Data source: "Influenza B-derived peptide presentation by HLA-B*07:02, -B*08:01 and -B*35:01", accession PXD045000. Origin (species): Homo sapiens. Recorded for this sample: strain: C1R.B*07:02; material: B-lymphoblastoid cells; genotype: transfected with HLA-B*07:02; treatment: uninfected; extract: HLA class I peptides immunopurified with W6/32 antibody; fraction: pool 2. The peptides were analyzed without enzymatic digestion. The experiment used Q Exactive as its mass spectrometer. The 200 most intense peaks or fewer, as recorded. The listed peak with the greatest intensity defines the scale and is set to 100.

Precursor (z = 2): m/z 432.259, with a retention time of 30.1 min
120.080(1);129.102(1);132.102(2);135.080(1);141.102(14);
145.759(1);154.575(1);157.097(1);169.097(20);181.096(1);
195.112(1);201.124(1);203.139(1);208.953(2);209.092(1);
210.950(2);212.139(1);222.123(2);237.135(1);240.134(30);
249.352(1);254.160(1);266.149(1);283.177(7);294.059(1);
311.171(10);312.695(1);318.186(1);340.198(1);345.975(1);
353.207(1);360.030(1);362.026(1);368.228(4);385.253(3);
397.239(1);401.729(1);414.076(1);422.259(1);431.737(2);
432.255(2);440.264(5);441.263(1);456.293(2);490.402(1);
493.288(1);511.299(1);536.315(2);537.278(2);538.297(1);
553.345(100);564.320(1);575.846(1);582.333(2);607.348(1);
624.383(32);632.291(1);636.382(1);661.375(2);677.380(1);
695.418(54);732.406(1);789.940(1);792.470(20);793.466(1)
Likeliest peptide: APAAPAPRL
ID confidence: moderate, 70%
Also possible: APAAPRPAL (very low, 20%)
Different peptides fit this precursor.
Neutral mass: 862.503 Da
Peak assignments (top candidate): 132.102: y1, 141.102: a2, 169.097: b2, 212.139: a3, 222.123: b3-H2O, 240.134: b3, 254.160: int(PR), 266.149: int(PAP), 283.177: a4, 311.171: b4, 312.695: y6^2, 368.228: y3-NH3, 385.253: y3, 432.255: precursor^2, 456.293: y4, 536.315: y5-NH3, 553.345: y5, 624.383: y6, 695.418: y7, 732.406: b8, 792.470: y8